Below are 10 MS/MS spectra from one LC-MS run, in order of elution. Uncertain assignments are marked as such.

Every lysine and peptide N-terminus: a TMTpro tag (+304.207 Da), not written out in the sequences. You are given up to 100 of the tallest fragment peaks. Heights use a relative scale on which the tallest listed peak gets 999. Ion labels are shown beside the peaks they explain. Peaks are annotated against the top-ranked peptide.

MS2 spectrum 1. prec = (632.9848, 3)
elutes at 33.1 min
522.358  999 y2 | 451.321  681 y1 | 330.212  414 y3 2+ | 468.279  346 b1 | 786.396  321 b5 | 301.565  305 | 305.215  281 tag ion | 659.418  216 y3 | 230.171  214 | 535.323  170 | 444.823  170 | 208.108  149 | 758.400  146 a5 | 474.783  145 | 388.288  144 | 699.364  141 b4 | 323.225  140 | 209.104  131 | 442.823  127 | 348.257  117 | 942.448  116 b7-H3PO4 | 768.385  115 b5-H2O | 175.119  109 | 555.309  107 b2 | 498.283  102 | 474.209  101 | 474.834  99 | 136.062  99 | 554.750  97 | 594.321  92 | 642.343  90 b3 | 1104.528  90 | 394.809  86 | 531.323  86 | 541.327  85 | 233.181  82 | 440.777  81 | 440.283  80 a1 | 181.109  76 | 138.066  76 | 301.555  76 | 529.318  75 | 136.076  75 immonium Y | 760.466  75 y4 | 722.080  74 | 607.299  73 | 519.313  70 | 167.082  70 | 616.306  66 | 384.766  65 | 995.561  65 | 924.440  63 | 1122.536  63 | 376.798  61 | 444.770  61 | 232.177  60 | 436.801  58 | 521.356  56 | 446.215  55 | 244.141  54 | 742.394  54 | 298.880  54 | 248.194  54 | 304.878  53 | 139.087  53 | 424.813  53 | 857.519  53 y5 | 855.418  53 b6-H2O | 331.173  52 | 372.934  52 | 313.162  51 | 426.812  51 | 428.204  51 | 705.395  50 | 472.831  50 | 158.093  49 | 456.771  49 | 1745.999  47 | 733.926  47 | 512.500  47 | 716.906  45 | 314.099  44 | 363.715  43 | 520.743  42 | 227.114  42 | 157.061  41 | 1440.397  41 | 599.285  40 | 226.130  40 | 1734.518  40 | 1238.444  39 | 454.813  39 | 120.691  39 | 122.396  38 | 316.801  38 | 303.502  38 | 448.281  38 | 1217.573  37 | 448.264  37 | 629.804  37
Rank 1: YSSGSSS[+79.9663]PTHAK
Estimated confidence: 0.70
Other possibilities: YSSGSS[+79.9663]SPTHAK (0.25)
The doubt is over which residue is modified.

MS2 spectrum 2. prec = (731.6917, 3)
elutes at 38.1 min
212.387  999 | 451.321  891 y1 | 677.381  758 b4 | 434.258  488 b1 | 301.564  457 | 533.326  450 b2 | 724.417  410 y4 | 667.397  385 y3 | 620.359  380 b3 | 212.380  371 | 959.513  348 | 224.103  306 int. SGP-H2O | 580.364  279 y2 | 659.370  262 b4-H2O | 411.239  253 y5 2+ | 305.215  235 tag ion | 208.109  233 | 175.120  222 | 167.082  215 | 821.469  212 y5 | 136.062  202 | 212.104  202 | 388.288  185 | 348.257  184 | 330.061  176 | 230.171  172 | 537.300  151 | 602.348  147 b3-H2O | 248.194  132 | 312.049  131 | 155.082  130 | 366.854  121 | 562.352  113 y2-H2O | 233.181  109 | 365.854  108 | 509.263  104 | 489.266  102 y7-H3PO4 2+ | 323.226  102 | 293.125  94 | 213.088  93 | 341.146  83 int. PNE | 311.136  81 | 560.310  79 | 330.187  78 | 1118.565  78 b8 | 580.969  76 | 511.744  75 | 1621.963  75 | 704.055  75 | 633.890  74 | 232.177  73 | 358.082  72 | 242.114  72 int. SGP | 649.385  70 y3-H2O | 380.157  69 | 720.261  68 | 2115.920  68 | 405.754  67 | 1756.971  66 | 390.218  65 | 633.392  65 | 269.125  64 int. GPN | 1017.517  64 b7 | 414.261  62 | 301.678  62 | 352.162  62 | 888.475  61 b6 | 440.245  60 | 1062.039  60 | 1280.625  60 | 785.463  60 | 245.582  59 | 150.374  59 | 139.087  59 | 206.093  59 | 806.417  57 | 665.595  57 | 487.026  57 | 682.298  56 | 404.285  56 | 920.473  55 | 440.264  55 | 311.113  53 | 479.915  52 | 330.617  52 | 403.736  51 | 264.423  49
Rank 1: EVSGPNETSS[+79.9663]PGSEK
Estimated confidence: 0.80
Other possibilities: EVSGPNETS[+79.9663]SPGSEK (0.20)
The doubt is over which residue is modified.

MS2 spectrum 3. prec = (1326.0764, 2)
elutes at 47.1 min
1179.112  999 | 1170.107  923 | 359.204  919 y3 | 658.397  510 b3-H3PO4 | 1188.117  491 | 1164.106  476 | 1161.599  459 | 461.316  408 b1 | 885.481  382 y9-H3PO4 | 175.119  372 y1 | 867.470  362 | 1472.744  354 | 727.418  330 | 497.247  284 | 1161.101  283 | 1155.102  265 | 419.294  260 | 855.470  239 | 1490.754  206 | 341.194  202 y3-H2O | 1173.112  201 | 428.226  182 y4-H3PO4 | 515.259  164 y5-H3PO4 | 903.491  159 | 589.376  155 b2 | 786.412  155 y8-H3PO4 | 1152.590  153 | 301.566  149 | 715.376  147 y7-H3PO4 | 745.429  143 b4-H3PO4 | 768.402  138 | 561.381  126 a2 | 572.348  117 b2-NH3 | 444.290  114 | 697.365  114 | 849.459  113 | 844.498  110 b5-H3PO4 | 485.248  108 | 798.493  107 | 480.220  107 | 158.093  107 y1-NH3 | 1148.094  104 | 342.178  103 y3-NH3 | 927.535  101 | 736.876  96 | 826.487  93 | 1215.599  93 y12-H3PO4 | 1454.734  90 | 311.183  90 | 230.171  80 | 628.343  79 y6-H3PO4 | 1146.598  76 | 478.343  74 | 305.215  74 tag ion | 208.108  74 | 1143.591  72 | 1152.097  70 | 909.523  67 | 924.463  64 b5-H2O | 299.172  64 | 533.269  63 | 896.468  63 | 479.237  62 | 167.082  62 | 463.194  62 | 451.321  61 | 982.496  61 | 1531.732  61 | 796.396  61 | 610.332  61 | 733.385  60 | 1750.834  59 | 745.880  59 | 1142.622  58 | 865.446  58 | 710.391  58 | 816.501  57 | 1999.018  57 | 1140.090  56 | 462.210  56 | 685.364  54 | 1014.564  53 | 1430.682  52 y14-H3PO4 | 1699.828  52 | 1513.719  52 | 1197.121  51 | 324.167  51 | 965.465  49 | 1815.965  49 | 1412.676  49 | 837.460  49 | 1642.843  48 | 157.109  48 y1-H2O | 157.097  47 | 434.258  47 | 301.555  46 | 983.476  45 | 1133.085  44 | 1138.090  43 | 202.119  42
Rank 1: RQS[+79.9663]SVT[+79.9663]SQSQDVASLSS[+79.9663]PSR
Estimated confidence: 0.45
Other possibilities: RQSS[+79.9663]VT[+79.9663]SQSQDVASLSS[+79.9663]PSR (0.20); RQS[+79.9663]SVTS[+79.9663]QSQDVASLSS[+79.9663]PSR (0.10); RQS[+79.9663]S[+79.9663]VTSQSQDVASLSS[+79.9663]PSR (0.10)
The doubt is over which residue is modified.

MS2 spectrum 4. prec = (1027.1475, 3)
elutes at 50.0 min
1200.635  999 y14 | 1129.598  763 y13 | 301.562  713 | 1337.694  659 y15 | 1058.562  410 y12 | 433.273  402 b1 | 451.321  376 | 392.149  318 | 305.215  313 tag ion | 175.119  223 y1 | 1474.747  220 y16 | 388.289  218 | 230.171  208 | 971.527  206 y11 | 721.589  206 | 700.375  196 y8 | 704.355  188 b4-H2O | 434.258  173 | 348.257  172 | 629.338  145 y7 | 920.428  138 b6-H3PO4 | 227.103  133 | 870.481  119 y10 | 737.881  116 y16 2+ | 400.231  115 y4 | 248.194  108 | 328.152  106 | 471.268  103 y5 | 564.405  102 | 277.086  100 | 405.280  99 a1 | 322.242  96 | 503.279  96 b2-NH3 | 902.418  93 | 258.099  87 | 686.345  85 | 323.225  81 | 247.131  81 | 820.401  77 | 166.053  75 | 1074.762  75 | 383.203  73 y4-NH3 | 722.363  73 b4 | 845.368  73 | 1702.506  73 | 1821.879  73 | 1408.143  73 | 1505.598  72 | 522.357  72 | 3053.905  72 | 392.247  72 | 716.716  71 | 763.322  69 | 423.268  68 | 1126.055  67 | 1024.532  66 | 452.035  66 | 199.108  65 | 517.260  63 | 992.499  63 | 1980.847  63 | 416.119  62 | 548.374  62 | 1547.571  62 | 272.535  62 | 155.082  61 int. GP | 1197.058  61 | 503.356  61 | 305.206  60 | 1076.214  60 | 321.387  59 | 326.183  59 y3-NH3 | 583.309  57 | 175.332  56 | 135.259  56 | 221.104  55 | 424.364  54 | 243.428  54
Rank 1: QSSDS[+79.9663]ELM[+15.9949]AQQHHAASTGLASAAGPAR
Estimated confidence: 0.85
Other possibilities: QSS[+79.9663]DSELM[+15.9949]AQQHHAASTGLASAAGPAR (0.15)
The doubt is over which residue is modified.
Precursor error: +1.8 ppm | Stretches of unproven order: S2-D4, S5-Q11, G18-L19, S21-A22, G24-A26

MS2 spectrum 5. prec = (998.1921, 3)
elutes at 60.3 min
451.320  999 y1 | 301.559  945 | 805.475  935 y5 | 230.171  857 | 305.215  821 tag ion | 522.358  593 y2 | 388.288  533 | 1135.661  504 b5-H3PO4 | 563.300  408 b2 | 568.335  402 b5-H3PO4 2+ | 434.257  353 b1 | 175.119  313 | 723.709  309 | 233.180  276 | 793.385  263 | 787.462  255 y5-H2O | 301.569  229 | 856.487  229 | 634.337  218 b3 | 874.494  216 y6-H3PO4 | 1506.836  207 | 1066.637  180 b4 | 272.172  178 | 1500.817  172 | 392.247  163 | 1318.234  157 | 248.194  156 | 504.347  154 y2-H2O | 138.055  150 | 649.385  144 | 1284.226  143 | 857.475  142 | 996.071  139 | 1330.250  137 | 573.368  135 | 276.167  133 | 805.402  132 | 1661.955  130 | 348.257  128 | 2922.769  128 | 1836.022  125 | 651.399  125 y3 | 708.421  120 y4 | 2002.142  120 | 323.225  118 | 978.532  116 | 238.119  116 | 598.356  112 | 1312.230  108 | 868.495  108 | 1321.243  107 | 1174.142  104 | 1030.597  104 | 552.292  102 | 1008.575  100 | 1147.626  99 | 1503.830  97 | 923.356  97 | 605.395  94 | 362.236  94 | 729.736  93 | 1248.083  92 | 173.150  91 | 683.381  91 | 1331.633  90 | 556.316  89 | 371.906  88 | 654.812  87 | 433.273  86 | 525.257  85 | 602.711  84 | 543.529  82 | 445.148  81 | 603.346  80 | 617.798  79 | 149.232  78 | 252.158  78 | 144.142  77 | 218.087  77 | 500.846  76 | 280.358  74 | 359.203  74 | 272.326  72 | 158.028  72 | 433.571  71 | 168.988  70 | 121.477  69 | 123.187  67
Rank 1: EEAKS[+79.9663]PGEAKS[+79.9663]PGEAK with an M+1 precursor
Estimated confidence: 0.99
Stretches of unproven order: S5-S11

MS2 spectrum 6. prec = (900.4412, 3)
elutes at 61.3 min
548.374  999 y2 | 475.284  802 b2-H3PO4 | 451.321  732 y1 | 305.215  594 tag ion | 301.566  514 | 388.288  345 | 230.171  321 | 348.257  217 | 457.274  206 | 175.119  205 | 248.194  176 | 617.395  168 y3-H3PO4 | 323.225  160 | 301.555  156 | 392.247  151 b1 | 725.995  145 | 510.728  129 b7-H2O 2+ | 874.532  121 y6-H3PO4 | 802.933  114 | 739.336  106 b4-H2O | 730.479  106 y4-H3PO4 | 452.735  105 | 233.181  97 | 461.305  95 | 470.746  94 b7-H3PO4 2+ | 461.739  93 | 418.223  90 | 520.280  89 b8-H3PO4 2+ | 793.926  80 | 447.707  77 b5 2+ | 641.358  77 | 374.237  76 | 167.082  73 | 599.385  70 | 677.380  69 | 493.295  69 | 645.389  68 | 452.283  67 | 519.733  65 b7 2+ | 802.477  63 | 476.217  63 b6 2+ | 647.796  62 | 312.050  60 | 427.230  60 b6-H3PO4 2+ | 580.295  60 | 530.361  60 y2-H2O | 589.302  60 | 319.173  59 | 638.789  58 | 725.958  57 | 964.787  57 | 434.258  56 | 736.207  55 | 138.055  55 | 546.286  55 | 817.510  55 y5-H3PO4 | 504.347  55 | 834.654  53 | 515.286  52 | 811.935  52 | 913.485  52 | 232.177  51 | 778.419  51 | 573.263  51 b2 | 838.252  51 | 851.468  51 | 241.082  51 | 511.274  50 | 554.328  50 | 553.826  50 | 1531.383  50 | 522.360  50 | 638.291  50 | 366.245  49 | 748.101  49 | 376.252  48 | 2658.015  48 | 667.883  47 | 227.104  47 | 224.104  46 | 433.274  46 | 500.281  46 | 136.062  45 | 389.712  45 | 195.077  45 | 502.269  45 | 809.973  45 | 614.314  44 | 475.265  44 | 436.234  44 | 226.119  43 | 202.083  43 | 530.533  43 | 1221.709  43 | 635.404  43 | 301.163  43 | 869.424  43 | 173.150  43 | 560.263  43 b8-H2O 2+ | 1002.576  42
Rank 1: ST[+79.9663]PSHGSVSSLNSTGSLS[+79.9663]PK with an M+1 precursor
Estimated confidence: 0.70
Other possibilities: STPS[+79.9663]HGSVSSLNSTGSLS[+79.9663]PK with an M+1 precursor (0.10); ST[+79.9663]PSHGSVSSLNSTGS[+79.9663]LSPK with an M+1 precursor (0.10)
The doubt is over which residue is modified.

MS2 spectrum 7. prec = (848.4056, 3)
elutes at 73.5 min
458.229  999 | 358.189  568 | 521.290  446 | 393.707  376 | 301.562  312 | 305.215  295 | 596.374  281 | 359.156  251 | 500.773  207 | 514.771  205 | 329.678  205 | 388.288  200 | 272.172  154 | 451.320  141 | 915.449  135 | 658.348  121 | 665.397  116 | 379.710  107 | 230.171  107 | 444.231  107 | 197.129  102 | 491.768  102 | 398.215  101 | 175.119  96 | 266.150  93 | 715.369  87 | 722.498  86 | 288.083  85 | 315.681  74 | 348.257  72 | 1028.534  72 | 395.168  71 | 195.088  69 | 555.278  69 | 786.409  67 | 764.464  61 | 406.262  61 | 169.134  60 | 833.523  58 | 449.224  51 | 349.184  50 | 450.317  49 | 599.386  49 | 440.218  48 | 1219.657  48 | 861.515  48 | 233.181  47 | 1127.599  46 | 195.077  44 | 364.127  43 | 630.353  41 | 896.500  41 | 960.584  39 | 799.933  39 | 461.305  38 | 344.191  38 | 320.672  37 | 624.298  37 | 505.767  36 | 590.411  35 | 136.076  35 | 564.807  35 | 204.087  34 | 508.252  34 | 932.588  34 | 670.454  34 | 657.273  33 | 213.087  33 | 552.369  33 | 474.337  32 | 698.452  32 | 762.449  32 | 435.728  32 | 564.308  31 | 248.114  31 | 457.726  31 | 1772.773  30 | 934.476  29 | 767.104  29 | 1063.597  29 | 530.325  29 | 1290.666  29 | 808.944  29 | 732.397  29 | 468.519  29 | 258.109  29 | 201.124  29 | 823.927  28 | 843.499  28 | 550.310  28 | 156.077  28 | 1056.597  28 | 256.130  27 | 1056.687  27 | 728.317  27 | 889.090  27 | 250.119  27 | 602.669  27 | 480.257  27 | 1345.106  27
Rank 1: none found

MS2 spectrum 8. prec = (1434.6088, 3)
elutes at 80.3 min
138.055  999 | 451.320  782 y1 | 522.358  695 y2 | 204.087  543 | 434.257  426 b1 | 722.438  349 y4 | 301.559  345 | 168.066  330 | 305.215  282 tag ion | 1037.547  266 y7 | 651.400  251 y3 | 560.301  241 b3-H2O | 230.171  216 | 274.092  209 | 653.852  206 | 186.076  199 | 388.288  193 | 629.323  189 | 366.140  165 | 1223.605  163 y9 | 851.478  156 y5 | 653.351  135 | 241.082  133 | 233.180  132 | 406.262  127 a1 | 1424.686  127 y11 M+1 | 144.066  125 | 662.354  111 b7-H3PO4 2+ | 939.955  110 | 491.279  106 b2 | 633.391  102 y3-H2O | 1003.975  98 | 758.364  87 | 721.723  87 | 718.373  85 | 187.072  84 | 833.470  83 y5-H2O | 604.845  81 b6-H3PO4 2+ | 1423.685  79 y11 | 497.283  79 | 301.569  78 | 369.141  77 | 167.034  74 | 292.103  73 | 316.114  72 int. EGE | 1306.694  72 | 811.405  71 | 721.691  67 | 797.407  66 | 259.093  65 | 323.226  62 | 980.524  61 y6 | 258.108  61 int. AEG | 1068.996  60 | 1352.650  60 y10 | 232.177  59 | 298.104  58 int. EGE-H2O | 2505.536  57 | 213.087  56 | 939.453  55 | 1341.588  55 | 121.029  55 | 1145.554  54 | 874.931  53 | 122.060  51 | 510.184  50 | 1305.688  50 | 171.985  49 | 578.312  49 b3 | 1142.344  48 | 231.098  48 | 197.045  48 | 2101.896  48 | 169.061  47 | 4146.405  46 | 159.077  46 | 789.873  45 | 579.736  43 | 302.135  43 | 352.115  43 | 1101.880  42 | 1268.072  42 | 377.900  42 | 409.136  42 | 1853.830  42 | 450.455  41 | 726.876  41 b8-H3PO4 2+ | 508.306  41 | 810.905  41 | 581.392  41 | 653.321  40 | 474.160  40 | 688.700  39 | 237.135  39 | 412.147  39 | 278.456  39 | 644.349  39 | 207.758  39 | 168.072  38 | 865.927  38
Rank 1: EGSS[+79.9663]EKDEGEQ[+0.9840]EEEEGET[+79.9663]EAEGEGEEAEAK with an M+1 precursor
Estimated confidence: 0.45
Other possibilities: EGSS[+79.9663]EKDEGEQEEEEGET[+79.9663]EAEGEGEEAEAK with an M+2 precursor (0.45)
The extra dalton could be deamidation or an isotope peak.

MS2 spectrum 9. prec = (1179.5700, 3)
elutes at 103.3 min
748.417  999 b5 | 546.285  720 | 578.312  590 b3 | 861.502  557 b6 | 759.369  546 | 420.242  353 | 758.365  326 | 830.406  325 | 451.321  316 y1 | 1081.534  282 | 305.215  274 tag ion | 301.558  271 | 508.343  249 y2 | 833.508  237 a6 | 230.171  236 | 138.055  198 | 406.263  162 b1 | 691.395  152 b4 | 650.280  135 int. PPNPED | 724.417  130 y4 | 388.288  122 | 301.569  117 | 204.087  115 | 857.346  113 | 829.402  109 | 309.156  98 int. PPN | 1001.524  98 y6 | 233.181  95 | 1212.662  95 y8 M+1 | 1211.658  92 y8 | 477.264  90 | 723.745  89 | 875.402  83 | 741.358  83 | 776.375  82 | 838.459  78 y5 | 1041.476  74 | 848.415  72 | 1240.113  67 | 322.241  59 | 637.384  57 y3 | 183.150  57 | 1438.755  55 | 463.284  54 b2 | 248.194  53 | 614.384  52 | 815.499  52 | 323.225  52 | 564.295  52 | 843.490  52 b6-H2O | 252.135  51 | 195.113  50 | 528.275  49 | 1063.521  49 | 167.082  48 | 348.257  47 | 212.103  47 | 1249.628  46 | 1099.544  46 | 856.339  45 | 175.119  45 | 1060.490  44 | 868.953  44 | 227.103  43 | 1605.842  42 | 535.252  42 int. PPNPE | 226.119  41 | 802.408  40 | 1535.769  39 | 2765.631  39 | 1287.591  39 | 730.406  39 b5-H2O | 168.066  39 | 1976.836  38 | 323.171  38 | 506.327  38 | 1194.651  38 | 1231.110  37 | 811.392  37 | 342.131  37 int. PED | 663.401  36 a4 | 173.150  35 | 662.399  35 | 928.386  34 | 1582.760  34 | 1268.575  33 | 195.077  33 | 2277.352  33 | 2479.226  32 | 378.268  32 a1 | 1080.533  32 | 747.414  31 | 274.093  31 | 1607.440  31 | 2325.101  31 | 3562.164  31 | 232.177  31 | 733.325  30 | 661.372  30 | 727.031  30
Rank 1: TGDLGIPPNPEDRS[+79.9663]PS[+79.9663]PEPIYNSEGK with an M+2 precursor
Estimated confidence: 0.99
Stretches of unproven order: P7-E18, P19-I20

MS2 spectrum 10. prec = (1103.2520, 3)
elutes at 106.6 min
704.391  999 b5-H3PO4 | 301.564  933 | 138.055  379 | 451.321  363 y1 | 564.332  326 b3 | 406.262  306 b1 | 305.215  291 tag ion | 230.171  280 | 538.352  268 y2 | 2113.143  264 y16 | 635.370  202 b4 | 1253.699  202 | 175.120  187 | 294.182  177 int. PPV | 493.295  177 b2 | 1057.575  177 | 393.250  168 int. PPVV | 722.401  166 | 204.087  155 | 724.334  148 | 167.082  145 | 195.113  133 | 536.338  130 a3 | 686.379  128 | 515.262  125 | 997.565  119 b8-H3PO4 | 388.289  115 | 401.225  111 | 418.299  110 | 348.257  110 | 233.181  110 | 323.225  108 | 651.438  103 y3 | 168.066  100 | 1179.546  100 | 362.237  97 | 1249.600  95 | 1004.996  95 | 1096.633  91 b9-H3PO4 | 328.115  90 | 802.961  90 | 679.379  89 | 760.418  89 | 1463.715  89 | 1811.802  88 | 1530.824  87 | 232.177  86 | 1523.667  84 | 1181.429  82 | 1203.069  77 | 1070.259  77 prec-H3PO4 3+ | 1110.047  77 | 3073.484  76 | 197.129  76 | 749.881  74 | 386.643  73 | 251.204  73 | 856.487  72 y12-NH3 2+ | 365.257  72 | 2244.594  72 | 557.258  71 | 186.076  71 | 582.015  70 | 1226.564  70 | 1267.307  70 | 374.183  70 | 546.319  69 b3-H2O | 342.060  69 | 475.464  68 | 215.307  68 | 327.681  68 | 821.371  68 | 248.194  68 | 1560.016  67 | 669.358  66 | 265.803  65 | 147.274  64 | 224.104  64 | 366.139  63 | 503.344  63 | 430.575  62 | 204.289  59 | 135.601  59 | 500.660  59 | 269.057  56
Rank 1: TSAAS[+79.9663]PPVVPSAEQPRPIVEEELSK with an M+1 precursor
Estimated confidence: 0.90
Stretches of unproven order: S5-V9, P10-E22

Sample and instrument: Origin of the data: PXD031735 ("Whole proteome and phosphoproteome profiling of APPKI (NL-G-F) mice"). The sample originates from Mus musculus. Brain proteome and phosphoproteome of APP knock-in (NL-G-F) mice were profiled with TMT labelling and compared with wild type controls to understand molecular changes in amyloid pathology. Experimental condition: material: brain. Cleavage enzyme: trypsin. Fragment spectra were generated by HCD and measured on Q Exactive HF.